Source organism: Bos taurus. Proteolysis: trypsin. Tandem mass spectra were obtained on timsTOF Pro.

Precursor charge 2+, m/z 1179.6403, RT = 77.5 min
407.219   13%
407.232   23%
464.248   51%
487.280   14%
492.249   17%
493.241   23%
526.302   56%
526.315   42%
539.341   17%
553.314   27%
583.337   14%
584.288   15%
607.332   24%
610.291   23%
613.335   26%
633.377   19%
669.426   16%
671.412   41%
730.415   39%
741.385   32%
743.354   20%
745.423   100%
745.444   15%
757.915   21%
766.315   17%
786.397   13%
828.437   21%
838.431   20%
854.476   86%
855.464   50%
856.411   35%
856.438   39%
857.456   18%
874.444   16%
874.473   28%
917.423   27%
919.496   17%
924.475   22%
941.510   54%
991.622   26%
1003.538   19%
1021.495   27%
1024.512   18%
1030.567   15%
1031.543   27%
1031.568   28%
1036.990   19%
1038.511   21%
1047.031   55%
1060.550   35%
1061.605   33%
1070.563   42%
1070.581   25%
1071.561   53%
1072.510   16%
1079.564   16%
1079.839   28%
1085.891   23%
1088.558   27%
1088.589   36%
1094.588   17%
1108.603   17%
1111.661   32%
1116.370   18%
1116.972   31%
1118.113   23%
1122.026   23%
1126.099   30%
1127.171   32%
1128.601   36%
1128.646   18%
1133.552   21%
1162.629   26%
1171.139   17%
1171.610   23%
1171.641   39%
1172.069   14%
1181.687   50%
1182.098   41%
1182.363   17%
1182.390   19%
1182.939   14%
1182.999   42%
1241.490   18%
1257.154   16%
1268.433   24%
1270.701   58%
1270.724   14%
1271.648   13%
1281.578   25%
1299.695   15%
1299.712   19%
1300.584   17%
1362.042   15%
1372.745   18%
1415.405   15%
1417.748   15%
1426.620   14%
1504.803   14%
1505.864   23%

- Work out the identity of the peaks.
  407.232 = y3 | 464.248 = y4 | 526.302 = b5 | 613.335 = b6 | 741.385 = b7 | 745.423 = y7 | 854.476 = b8 | 857.456 = y8-NH3 | 874.473 = y8 | 924.475 = b9-NH3 | 941.510 = b9 | 1030.567 = y20++ | 1060.550 = y10 | 1070.563 = b10-H2O | 1071.561 = b10-NH3 | 1088.589 = b10 | 1094.588 = y21++ | 1171.139 = parent-NH3++ | 1171.641 = parent-NH3++ iso1 | 1270.701 = y12 | 1417.748 = y13 | 1504.803 = y14

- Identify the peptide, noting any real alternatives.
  {"[+57.0215]-LQGGLSQLSFPLSVEPALGPYK": "very likely, 90%"}

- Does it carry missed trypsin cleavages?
  Zero missed sites.

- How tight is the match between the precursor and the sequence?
  The error is +1.3 ppm relative to the theoretical m/z of 1179.6388.